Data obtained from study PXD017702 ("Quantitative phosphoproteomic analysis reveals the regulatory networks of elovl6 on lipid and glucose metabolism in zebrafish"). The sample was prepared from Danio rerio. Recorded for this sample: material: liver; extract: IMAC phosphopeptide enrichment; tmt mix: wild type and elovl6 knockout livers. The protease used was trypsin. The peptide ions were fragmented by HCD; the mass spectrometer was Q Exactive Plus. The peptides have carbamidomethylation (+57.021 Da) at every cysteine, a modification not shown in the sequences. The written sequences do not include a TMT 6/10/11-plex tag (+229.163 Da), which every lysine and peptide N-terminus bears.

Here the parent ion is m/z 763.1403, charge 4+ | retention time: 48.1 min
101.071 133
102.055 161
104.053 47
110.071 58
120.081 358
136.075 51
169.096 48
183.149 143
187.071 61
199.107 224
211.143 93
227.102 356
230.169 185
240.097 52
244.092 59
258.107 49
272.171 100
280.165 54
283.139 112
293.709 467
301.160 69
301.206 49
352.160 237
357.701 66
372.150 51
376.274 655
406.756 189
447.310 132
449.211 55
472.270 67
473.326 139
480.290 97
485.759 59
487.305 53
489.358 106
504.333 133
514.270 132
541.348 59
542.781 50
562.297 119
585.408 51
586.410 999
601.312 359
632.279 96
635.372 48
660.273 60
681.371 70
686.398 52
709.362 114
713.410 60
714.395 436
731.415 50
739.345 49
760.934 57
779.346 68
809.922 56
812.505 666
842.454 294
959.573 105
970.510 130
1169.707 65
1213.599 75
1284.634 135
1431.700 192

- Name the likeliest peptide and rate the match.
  {"NQEIQQGGEAFPANS(ph)PLFPEPIK": "very high, 99%"}

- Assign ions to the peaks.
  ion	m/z
y1	376.27
y2	489.36
y3	586.41
y3^2+	293.71
y5	812.51
y5^2+	406.76
y6	959.57
y6^2+	480.29
y8	1169.71
y12^2+	809.92
b2	472.27
b3	601.31
b4	714.40
b5	842.45
b6	970.51
b9	1213.60
b10	1284.63
b11	1431.70
y12-H3PO4^2+	760.93
a4	686.40
int PA	169.10
int PL-CO	183.15
int GE	187.07
int PE-CO	199.11
int PL	211.14
int PE	227.10
int QE-H2O	240.10
int GGE	244.09
int QE	258.11
int PAN	283.14
int QGGE	372.15
int PANS(ph)PL	660.27
imm Q	101.07
imm E	102.06
imm F	120.08
tag ion	230.17

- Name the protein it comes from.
  AF4/FMR2 family member 4 isoform X1 (aff4, A0AC58IBK7), residues 25 to 47.

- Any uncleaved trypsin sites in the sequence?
  There are none.